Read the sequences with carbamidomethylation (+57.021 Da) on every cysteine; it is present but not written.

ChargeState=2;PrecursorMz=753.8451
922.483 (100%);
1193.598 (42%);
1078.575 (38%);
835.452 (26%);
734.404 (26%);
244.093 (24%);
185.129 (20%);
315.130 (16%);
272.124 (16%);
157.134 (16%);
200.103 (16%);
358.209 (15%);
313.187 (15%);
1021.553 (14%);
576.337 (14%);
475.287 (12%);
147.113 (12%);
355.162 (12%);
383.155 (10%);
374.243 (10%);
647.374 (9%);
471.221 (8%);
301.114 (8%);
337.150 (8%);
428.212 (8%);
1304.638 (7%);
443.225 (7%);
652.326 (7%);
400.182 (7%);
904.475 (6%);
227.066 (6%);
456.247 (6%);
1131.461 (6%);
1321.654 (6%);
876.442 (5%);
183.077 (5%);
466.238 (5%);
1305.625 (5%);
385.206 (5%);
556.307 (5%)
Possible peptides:
1. AGEEEHVYSFPNK (0.60)
2. another sequence or form (0.40)
Precursor neutral mass: 1505.676 Da
Labelled peaks:
922.483 (100%) [?];
1193.598 (42%) [?];
1078.575 (38%) [?];
835.452 (26%) [?];
734.404 (26%) [?];
244.093 (24%) [?];
185.129 (20%) [?];
315.130 (16%) [?];
272.124 (16%) [?];
157.134 (16%) [?];
200.103 (16%) [?];
358.209 (15%) [y3];
313.187 (15%) [?];
1021.553 (14%) [?];
576.337 (14%) [?];
475.287 (12%) [?];
147.113 (12%) [y1];
355.162 (12%) [?];
383.155 (10%) [?];
374.243 (10%) [?];
647.374 (9%) [?];
471.221 (8%) [?];
301.114 (8%) [?];
337.150 (8%) [?];
428.212 (8%) [?];
1304.638 (7%) [?];
443.225 (7%) [?];
652.326 (7%) [?];
400.182 (7%) [?];
904.475 (6%) [?];
227.066 (6%) [?];
456.247 (6%) [?];
1131.461 (6%) [b10-H2O];
1321.654 (6%) [?];
876.442 (5%) [?];
183.077 (5%) [?];
466.238 (5%) [?];
1305.625 (5%) [?];
385.206 (5%) [?];
556.307 (5%) [?]
Another precursor seems to contribute: IAQDGVSTSATTNLK, charge 2, m/z 753.40; its peaks: b2 185.129, b3 313.187, y3 374.243, b4 428.212, y4 475.287, y5 576.337, y6 647.374, y7 734.404, y8 835.452, y9 922.483, y10 1021.553, y11 1078.575, y12 1193.598, y13 1321.654

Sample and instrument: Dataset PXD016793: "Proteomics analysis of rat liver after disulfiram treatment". Taxonomy: Rattus norvegicus. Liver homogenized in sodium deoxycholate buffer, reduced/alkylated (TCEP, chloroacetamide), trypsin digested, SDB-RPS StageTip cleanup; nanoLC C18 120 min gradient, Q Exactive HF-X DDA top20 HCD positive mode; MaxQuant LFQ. The sample: strain: Sprague-Dawley; material: liver; treatment: disulfiram; dose: 100 mg/kg body weight; medium: standard diet; time: 12 weeks. Peptides were produced with trypsin as the protease. The spectra were recorded with HCD fragmentation.